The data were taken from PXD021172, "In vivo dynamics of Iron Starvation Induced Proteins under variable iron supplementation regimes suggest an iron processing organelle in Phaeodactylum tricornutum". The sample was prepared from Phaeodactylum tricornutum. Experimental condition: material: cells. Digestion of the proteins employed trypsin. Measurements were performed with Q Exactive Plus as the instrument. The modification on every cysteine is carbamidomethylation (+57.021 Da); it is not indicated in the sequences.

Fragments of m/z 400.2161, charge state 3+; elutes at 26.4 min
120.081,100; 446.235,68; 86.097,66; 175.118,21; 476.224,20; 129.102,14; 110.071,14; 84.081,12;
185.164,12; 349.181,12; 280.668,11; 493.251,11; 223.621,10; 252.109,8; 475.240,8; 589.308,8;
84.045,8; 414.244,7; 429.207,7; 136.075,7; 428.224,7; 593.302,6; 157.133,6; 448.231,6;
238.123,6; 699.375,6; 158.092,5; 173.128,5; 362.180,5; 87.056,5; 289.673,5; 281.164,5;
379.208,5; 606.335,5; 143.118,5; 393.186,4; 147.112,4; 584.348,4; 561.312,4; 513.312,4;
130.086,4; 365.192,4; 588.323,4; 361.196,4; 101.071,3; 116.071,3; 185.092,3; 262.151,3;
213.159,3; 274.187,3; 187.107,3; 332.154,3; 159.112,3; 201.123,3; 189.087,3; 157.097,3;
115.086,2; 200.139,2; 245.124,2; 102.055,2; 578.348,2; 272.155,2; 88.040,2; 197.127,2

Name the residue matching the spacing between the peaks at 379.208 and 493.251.
That is a gap of 114.043, so it matches asparagine (N) (residue mass 114.043).

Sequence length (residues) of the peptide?
It has 10 residues.

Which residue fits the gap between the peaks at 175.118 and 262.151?
The spacing of 87.033 matches serine (S), whose residue mass is 87.032.

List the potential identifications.
QLHNIFPSSR
Confidence in the match: 0.99

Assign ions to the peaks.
{"Imm-Q-NH3": 84.045, "Imm-L/I": 86.097, "Imm-N": 87.056, "a1": 101.071, "Imm-H": 110.071, "Imm-F": 120.081, "internal PS-CO": 157.097, "y1-NH3": 158.092, "y1": 175.118, "internal PS": 185.092, "y4++": 223.621, "b4-H2O++": 238.123, "y2-NH3": 245.124, "internal HN": 252.109, "y2": 262.151, "y3-NH3": 332.154, "y3": 349.181, "b3-H2O": 361.196, "b3-NH3": 362.180, "internal LHN": 365.192, "b3": 379.208, "y4-H2O": 428.224, "y4-NH3": 429.207, "y4": 446.235, "b4-H2O": 475.240, "b4-NH3": 476.224, "b4": 493.251, "b5-H2O": 588.323, "b5-NH3": 589.308, "y5": 593.302, "b5": 606.335}

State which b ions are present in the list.
b3, b4 and b5.